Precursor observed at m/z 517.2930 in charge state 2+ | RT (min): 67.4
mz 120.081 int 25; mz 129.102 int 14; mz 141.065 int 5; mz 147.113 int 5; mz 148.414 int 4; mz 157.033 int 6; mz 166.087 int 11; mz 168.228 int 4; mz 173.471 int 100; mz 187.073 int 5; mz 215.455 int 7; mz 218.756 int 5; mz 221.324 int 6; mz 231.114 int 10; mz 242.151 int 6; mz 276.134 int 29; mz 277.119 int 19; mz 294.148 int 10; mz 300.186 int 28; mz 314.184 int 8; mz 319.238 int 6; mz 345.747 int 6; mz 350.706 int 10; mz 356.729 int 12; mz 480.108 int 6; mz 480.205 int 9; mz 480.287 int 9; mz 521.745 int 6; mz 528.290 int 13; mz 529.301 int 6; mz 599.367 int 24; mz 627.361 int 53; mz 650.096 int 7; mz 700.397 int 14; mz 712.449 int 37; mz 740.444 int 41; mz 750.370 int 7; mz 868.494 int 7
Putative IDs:
* RK[+58.0055]GQVIQF (confidence 60%)
* something else (confidence 40%)
Neutral mass: 1032.571 Da
Matched peaks: [(627.361, "b5"), (740.444, "b6"), (712.449, "a6"), (276.134, "y2-H2O"), (120.081, "imm F"), (599.367, "a5"), (277.119, "y2-NH3"), (528.290, "b4"), (166.087, "y1"), (294.148, "y2"), (314.184, "b5^2+"), (868.494, "b7")]

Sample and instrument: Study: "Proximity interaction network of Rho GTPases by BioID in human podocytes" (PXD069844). Sample species: Homo sapiens. The proteins were cleaved with trypsin. Data acquired on Orbitrap Fusion.